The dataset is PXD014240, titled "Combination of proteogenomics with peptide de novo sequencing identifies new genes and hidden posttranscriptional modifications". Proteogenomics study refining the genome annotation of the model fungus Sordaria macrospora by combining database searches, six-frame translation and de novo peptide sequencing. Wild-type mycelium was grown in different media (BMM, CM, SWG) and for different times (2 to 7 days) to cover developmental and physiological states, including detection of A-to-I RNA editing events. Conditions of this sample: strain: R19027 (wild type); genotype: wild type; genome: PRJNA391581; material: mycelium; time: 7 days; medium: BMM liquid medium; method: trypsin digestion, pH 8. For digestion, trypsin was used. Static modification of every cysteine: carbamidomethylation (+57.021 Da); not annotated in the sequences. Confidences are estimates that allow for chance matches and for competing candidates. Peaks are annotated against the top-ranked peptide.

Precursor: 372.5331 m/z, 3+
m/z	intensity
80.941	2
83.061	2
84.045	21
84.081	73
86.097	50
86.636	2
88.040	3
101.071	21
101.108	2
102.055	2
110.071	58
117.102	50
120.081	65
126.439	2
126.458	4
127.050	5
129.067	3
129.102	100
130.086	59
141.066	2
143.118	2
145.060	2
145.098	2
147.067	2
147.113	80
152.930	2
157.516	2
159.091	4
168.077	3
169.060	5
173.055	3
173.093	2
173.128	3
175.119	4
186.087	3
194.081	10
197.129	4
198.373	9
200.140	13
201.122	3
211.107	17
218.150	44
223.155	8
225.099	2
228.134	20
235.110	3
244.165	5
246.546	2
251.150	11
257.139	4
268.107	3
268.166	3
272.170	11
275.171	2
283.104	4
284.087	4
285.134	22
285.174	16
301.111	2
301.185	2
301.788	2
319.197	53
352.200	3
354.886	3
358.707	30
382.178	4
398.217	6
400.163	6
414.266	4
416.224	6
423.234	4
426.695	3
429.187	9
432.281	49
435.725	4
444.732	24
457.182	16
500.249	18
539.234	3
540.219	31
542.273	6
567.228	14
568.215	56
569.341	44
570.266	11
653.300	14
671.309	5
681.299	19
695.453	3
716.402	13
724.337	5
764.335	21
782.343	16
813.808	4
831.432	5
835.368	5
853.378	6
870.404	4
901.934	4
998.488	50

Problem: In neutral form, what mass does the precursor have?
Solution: In daltons, 1114.577, from (m/z − 1.00728) × 3.

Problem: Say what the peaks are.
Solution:
129.102: y1-H2O
147.113: y1
84.081: imm K-NH3
120.081: imm F
130.086: y1-NH3
110.071: imm H
319.197: y3
86.097: imm L/I
432.281: y4
218.150: y2
569.341: y5
358.707: y6++
444.732: y8++
285.134: int(FH)
84.045: imm Q-NH3
101.071: imm Q
228.134: b2
500.249: y9-NH3++
211.107: b2-NH3
457.182: int(GDFH)
285.174: y5++
200.140: a2
716.402: y6
251.150: int(HI)
223.155: int(HI-CO)
398.217: int(FHI)
416.224: y7++
400.163: int(DFH)
831.432: y7
414.266: y4-H2O
435.725: y8-H2O++
257.139: int(FH-CO)
423.234: int(HITA)
352.200: int(HIT)
201.122: y2-NH3
173.055: int(GD)
186.087: int(QG)
88.040: imm D
101.108: imm K
301.185: y3-H2O
145.060: int(GD-CO)
173.093: int(TA)
145.098: int(TA-CO)

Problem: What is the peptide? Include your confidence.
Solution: VQGDFHITAK (very high)

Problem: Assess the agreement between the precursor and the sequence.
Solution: Against the calculated m/z of 372.5330, the error is +0.3 ppm.

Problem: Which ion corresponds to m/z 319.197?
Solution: The identity of the m/z 319.197 peak is y3: the last 3 residues (TAK), charge 1+.

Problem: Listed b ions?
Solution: b2.